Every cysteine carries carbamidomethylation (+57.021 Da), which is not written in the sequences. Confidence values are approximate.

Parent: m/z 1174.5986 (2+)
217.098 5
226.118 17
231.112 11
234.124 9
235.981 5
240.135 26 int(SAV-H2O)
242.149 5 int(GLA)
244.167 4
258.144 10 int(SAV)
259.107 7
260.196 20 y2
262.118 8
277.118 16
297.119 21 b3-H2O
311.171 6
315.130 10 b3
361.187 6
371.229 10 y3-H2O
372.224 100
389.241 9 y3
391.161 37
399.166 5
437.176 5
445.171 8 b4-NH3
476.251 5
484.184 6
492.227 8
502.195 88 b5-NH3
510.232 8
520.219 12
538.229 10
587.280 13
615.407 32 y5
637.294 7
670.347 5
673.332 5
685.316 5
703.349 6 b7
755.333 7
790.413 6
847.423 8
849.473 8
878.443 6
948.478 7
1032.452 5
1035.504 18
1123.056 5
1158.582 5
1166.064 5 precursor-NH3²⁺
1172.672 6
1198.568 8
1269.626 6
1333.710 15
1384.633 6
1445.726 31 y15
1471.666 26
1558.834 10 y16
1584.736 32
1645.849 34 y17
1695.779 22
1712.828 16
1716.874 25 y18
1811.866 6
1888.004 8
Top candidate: QGEFGLASICNGGGGASAVLIEKL
Match confidence: 90%
Chemical formula: C101H166N28O34S
Precursor error: -0.7 ppm
Bonds covered: 8 of 23
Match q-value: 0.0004
Protein: Acetyl-CoA acetyltransferase, mitochondrial (Acat1, P17764)
Location: 401-424
Apparently also in the isolation window: EFNFVQLSDAYSTGSSLMPQK (2+), giving b2 277.118, y3 372.224, b3 391.161, b4 538.229, b5 637.294, y7 790.413, b7 878.443, y9 948.478, y11 1198.568, y13 1384.633, y14 1471.666

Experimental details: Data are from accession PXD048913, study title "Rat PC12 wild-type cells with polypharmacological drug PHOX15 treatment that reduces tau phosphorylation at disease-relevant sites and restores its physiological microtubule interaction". Taxon: Rattus norvegicus. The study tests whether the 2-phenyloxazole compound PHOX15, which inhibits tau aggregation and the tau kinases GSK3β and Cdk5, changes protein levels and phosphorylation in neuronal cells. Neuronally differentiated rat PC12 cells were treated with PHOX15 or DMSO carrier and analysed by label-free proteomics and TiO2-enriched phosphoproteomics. The digesting enzyme was trypsin. Note that the instrument was Q Exactive.